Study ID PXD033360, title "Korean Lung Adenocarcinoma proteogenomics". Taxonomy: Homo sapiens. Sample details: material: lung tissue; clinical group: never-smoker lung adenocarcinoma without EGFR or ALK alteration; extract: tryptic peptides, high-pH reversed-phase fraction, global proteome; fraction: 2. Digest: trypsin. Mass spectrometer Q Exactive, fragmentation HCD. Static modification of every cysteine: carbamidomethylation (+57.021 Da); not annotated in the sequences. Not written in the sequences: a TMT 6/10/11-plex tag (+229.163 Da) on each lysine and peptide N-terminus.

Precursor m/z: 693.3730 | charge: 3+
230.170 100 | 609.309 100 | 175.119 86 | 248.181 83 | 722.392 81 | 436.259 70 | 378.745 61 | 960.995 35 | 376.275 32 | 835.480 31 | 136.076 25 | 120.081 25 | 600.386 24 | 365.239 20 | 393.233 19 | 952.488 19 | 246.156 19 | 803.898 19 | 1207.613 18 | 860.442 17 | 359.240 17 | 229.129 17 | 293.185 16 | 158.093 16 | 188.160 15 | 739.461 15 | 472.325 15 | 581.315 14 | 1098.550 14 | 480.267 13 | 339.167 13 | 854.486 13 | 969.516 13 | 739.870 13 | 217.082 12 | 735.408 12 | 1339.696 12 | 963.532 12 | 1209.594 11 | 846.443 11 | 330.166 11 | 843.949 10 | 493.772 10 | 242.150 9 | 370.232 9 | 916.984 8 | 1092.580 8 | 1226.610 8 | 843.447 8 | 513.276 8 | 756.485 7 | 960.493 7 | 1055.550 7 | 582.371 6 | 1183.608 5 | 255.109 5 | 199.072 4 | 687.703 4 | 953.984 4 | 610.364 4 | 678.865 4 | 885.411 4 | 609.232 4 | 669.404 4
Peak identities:
mz,ion
175.119,y_1 +R
246.156,y_2 +A
359.240,y_3 +I
472.325,y_4 +L
600.386,y_5 +Q
756.485,y_6 +R
378.745,y_6++
436.259,y_7++ +D
493.772,y_8++ +D
678.865,y_11++ +LQE
735.408,y_12++ +L
843.447,y_14++ +SE
393.233,b_1 +Y
480.267,b_2 +S
609.309,b_3 +E
722.392,b_4 +L
835.480,b_5 +L
963.532,b_6 +Q
1092.580,b_7 +E
1207.613,b_8 +D
739.870,b_10++ +DR
803.898,b_11++ +Q
860.442,b_12++ +L
916.984,b_13++ +I
158.093,y_1-NH3
229.129,y_2-NH3
739.461,y_6-NH3
370.232,y_6-NH3++
854.486,y_7-NH3
969.516,y_8-NH3
1098.550,y_9-NH3
1226.610,y_10-NH3
1339.696,y_11-NH3
365.239,a_1
581.315,a_3
687.703,p-NH3+++
199.072,int(SE-H2O)
217.082,int(SE)
242.150,int(LQ)
330.166,int(SEL)
513.276,int(DRQL)
136.076,Y immonium
230.170,whole tag
843.949,y_14++ 13C
Sequences that fit:
1) YSELLQEDDRQLIAR (99%)
Modified residues: only the fixed ones
Formula: C87[13C]4H149N24[15N]O30
Monoisotopic mass: 2077.1007 Da
Intensity explained: 76%
Backbone bonds with an ion: 14 of 14
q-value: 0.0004
Protein: Probable ATP-dependent RNA helicase DDX60 (DDX60, Q8IY21)
Residues: 683-697
Protein's organism: Homo sapiens
Measured neutral mass: 2077.097 Da
Residues the ladder does not order: none